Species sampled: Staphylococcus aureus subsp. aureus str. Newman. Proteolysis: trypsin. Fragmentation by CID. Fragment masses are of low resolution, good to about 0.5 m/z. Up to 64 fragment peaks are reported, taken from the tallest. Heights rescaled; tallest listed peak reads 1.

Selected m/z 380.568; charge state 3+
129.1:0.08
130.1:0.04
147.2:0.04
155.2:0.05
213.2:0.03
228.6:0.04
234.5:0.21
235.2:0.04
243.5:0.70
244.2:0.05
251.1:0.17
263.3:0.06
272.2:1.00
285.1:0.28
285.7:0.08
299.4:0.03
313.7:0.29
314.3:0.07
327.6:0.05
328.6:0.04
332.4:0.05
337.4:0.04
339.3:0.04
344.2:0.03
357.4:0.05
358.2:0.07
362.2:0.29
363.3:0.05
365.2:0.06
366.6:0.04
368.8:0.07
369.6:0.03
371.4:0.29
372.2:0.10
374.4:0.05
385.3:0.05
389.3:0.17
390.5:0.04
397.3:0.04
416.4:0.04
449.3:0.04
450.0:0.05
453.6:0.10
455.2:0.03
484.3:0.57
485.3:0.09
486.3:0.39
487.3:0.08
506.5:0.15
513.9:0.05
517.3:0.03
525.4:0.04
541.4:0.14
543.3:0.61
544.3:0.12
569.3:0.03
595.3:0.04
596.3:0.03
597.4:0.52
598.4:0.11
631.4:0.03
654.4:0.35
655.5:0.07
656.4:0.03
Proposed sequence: IRDVIGPGGKK (confident)
Modifications: none | Molecular formula: C50H90N16O14 | Cleavages seen: 6 of 10 | Species: Staphylococcus aureus
Peaks accounted for:
m/z 147.2: y(1)
m/z 243.5: y(5)²⁺
m/z 272.2: y(6)²⁺
m/z 385.3: b(3)
m/z 389.3: y(4)
m/z 484.3: b(4)
m/z 485.3: b(4) isotope
m/z 486.3: y(5)
m/z 487.3: y(5) isotope
m/z 543.3: y(6)
m/z 544.3: y(6) isotope
m/z 597.4: b(5)
m/z 598.4: b(5) isotope
m/z 654.4: b(6)
m/z 655.5: b(6) isotope